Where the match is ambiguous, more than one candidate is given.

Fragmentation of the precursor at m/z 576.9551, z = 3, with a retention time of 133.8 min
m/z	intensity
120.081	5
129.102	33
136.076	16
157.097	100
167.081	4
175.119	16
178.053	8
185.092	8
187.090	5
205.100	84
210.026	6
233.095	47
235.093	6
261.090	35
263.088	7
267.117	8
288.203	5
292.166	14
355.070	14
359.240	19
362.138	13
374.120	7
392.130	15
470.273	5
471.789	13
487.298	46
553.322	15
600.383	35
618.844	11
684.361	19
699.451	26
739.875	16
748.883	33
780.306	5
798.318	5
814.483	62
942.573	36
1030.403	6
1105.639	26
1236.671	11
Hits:
1) TMEMMYKDVIQALR 99%
Calculated monoisotopic mass: 1727.8409 Da
Precursor error: +1.5 ppm
Bond coverage: 12 of 13
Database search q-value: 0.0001
Observed mass: 1727.843 Da
Peaks accounted for: y1 = 175.119 | y2 = 288.203 | y3 = 359.240 | y4 = 487.298 | y5 = 600.383 | y6 = 699.451 | y7 = 814.483 | y8 = 942.573 | y8^2+ = 471.789 | y9 = 1105.639 | y9^2+ = 553.322 | y10 = 1236.671 | y10^2+ = 618.844 | y11^2+ = 684.361 | y12^2+ = 748.883 | b2 = 233.095 | b3 = 362.138 | b8 = 1030.403 | y4-NH3 = 470.273 | y12-H2O^2+ = 739.875 | a2 = 205.100 | internal MM-CO = 235.093 | internal ME = 261.090 | internal MM = 263.088 | internal YK = 292.166 | internal MEM-H2O = 374.120 | internal MEM = 392.130 | imm. Y = 136.076

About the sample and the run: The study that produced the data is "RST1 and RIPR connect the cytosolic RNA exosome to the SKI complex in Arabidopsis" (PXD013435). The sample originates from Arabidopsis thaliana. Recorded for this sample: strain: Col-0; material: flower buds. The enzyme used for digestion was trypsin. Data were collected on Q Exactive.